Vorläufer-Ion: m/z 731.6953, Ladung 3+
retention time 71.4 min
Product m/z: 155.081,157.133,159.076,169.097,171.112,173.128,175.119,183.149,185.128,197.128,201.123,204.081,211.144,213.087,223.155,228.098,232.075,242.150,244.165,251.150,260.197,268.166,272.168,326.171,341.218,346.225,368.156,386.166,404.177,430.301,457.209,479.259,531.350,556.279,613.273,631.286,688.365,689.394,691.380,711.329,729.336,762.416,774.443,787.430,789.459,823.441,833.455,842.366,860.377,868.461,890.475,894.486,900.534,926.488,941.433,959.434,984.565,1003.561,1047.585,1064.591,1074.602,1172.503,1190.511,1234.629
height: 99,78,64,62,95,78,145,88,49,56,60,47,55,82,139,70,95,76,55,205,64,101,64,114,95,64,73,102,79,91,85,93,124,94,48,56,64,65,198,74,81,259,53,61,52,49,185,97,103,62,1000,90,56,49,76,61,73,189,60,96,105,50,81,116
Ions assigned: 157.133 int. AI-CO, 159.076 b2, 171.112 int. IG, 185.128 int. AI, 204.081 int. C[+57.0215]A-CO, 213.087 int. PD, 228.098 b3-H2O, 232.075 int. C[+57.0215]A, 242.150 int. AIG, 260.197 y2, 326.171 int. PDL, 386.166 b5-H2O, 404.177 b5, 430.301 y4, 457.209 int. PDLM, 531.350 y5, 556.279 int. PDLMV, 691.380 y6, 711.329 b8-H2O, 729.336 b8, 762.416 y7, 833.455 y8, 842.366 b9-H2O, 860.377 b9, 890.475 y9, 941.433 b10-H2O, 1003.561 y10, 1074.602 y11, 1172.503 b12-H2O, 1190.511 b12, 1234.629 y12
Best candidate: ASSGTPDLMVC[+57.0215]AIGAAC[+57.0215]TGLIK (99%)
Modifications: carbamidomethylation on C11 and carbamidomethylation on C17; Calculated monoisotopic mass: 2192.0639 Da; Share of listed intensity explained: 61%; Cleavages seen: 14 of 21; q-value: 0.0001

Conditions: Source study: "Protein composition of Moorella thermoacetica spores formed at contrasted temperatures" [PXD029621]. Derived from Moorella thermoacetica ATCC 39073. Conditions of this sample: strain: ATCC 39073; material: spores; treatment: sporulation at 55 °C; medium: meat liver agar; extract: total spore protein extract. Proteolytic enzyme: trypsin. Acquisition: HCD on Exactive Plus.